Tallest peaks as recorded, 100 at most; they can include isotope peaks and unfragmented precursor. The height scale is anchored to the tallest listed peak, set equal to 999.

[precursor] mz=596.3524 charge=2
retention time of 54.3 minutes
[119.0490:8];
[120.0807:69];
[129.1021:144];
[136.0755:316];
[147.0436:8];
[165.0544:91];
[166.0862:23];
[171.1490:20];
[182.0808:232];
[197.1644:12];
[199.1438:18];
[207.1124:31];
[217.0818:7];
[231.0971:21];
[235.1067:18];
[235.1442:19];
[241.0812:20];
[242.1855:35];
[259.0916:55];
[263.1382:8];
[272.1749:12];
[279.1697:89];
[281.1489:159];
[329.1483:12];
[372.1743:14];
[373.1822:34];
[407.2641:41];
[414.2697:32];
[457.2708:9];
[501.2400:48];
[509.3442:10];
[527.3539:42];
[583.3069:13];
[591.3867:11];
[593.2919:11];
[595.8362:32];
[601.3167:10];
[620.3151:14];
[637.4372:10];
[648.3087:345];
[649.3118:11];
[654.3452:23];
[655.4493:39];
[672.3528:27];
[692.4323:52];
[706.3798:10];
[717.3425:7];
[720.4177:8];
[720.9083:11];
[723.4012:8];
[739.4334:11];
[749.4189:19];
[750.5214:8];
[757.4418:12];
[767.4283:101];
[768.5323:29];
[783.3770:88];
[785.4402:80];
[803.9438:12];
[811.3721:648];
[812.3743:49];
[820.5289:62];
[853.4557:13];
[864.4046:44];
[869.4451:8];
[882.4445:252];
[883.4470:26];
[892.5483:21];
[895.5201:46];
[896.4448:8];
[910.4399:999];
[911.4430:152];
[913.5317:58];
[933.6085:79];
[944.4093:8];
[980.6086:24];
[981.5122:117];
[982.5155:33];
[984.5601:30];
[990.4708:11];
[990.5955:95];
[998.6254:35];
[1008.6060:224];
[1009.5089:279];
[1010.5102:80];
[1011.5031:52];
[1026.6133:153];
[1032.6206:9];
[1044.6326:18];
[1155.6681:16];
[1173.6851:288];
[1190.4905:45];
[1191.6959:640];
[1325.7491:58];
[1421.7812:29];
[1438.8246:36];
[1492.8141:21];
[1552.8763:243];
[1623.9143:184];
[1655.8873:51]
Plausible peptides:
  EELKTAIKLF [99%]
Modifications: none
Chemical formula: C56H94N12O16
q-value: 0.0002
From protein: UDP-N-acetylglucosamine transferase subunit ALG13 (ALG13, Q9NP73)
Residues: 379-388
Organism: Homo sapiens
Order not shown by the fragments: none
Assignments: 120.0807 = imm(F), 166.0862 = y1, 231.0971 = a2, 241.0812 = b2-H2O, 259.0916 = b2, 279.1697 = y2, 372.1743 = b3, 407.2641 = y3, 457.2708 = b8++, 583.3069 = b5-H2O, 591.3867 = y5, 601.3167 = b5, 654.3452 = b6-H2O, 672.3528 = b6, 692.4323 = y6, 757.4418 = a7, 767.4283 = b7-H2O, 785.4402 = b7, 820.5289 = y7, 895.5201 = b8-H2O, 913.5317 = b8, 933.6085 = y8, 998.6254 = a9, 1008.6060 = b9-H2O, 1026.6133 = b9, 1044.6326 = y9-H2O, 1191.6959 = precursor

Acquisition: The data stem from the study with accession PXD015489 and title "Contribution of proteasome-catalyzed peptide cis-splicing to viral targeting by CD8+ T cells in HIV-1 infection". Organism(s): Homo sapiens. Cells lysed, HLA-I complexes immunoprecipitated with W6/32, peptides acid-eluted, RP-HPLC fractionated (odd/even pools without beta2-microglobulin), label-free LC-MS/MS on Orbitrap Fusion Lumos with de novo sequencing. Experimental condition: strain: C8166; material: T cell line cells; treatment: HIV-1 IIIB infection; extract: HLA class I-bound peptides (W6/32 immunoprecipitation). Undigested sample; no protease applied. Mass spectrometer: Orbitrap Fusion Lumos.